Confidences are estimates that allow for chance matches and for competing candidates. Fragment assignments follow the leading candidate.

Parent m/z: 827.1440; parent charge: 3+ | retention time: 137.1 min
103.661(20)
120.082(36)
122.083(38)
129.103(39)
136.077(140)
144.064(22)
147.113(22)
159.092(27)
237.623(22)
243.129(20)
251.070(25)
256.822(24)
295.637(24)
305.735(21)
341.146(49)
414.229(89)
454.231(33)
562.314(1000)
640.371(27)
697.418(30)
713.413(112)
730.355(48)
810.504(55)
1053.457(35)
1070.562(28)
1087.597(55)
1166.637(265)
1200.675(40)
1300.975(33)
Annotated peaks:
imm Y 136.077
y1 147.113
int(PNE) 341.146
b4-NH3 454.231
y11++ 640.371
b6 697.418
y6 713.413
b7 810.504
b9-NH3 1070.562
b9 1087.597
y10 1166.637
b10 1200.675
Plausible peptides: {"KLDNIILYNLLPNELPDQILK": "highly likely, 90%"}
PTMs: none; Formula: C115H191N27O33; Mass error: +0.2 ppm; Residues the ladder does not order: K1-I6, Y8-N9, P12-L15, P16-L20

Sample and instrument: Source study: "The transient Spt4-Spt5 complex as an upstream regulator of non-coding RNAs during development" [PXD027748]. Biological source: Paramecium tetraurelia. The study examines the role of the Spt4-Spt5 elongation complex in germline non-coding transcription during meiosis in Paramecium tetraurelia. Cells expressing 3xFLAG-tagged Spt4mB or Spt5m, and control cells, were harvested at the start of the sexual cycle, and anti-FLAG pull-downs were analysed by mass spectrometry to identify interacting proteins. Sample details: material: whole-cell extract; time: beginning of sexual cycle (meiosis); medium: WGP medium, then starved; extract: anti-FLAG immunoprecipitate. The proteins had been digested by trypsin. Instrument used: Q Exactive.